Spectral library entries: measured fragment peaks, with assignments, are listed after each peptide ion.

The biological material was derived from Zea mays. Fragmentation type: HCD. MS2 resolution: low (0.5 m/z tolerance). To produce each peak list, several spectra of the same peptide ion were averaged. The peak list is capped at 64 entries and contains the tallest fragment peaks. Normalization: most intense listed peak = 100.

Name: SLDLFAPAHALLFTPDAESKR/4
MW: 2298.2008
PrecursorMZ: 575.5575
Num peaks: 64
129.2 11
136.1 13
137.3 6
143.1 9
173.1 100 a2
174.1 11
175.1 13 y1
183.1 5 b2-H2O
185.2 6
191.2 7
201.2 53 b2
209.1 6
213.2 8
229.2 13
233.3 5
262.2 10
308.2 5
316.2 32 b3
317.2 6
376.3 9
377.3 11
390.3 8 y3
401.9 42 y7(2+)
403.0 7
452.4 9 y8(2+)
490.3 13
496.2 6
519.3 7 y4
545.7 10
551.8 11 y15(3+)
561.3 6
562.4 6
569.5 6
590.4 32 y5
591.4 10 y5 13C
603.4 13
604.4 6
674.4 8 y12(2+)
705.5 21 y6
706.5 7 y6 13C
708.6 9
709.4 5
743.2 8 y13(2+)
747.4 5
750.7 9
802.5 76 y7
803.5 30 y7 13C
804.5 7
818.2 5 y15-H2O(2+)
821.6 14
822.6 6
827.2 16 y15(2+)
828.2 5
862.8 9 y16(2+)
903.5 18 y8
904.6 10 y8 13C
935.8 5
936.7 15
1050.6 22 y9
1051.6 10 y9 13C
1163.7 9 y10
1164.7 5 y10 13C
1276.8 9 y11
1277.7 5 y11 13C
ID confidence: 99%